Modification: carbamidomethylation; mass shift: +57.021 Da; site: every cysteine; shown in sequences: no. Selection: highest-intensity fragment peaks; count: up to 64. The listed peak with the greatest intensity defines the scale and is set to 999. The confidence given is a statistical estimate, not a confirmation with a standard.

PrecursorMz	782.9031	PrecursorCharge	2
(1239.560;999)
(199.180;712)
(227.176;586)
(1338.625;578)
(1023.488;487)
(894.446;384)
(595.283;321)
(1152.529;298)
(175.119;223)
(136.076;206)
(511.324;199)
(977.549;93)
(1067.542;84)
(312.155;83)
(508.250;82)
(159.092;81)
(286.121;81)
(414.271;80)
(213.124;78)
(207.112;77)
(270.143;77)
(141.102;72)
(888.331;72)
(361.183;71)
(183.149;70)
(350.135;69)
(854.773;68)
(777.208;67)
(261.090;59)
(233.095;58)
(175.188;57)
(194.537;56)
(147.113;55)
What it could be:
- LLVSEELWSFGER, probability 99%
Modified residues: none
Elemental formula: C72H109N17O22
Calculated monoisotopic mass: 1563.7933 Da
Error: -1.1 ppm
Matched intensity: 73%
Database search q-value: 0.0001
Protein: phosphoenolpyruvate carboxylase (KK1_032556, A0A151RTK6)
Measured neutral mass: 1563.792 Da
Matched peaks:
m/z 1239.560: y10+
m/z 199.180: a2+
m/z 227.176: b2+
m/z 1338.625: y11+
m/z 1023.488: y8+
m/z 894.446: y7+
m/z 595.283: y5+
m/z 1152.529: y9+
m/z 175.119: y1+
m/z 508.250: y4+
m/z 159.092: imm(W)
m/z 361.183: y3+

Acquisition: The sample material stems from Cajanus cajan. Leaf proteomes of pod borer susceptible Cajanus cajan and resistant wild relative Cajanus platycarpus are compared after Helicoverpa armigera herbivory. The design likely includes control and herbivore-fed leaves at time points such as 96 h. Recorded for this sample: material: leaf. The protein sample was treated with trypsin for digestion. Instrument | Q Exactive HF.